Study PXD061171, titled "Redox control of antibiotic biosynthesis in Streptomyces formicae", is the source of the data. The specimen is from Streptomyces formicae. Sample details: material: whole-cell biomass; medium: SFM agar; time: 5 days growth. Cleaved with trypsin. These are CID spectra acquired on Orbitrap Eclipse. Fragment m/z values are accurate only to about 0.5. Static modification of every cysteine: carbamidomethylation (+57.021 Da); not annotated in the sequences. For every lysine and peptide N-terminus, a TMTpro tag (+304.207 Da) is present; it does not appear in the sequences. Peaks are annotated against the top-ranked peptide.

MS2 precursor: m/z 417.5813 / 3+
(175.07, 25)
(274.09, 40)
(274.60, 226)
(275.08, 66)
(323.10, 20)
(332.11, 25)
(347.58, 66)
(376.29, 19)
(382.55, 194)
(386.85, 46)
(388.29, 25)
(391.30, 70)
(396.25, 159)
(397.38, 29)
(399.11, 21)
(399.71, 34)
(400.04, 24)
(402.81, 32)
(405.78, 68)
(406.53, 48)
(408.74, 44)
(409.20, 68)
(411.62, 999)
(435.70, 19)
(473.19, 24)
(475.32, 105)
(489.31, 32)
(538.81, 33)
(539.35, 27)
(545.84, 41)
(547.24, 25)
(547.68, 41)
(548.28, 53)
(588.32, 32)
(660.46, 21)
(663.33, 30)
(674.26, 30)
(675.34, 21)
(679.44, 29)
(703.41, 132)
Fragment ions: 175.07 [y1 +R]; 274.09 [y2 +V]; 548.28 [y4 +HH]; 274.60 [y4²⁺]; 663.33 [y5 +D]; 376.29 [b1 +A]; 475.32 [b2 +V]; 588.32 [b3 +L]; 703.41 [b4 +D]; 489.31 [b6²⁺ +HH]; 538.81 [b7²⁺ +V]; 411.62 [p-H2O³⁺]
Proposed peptide: AVLDHHVR (confidence 99%)
Formula: C49[13C]7H92N16[15N]2O14
Theoretical neutral mass: 1249.7216 Da
Explained intensity: 57%
Protein: Apolipoprotein N-acyltransferase (lnt, A0A291Q270)
Residues: 270-277
Precursor neutral mass: 1249.722 Da
Stretches of unproven order: none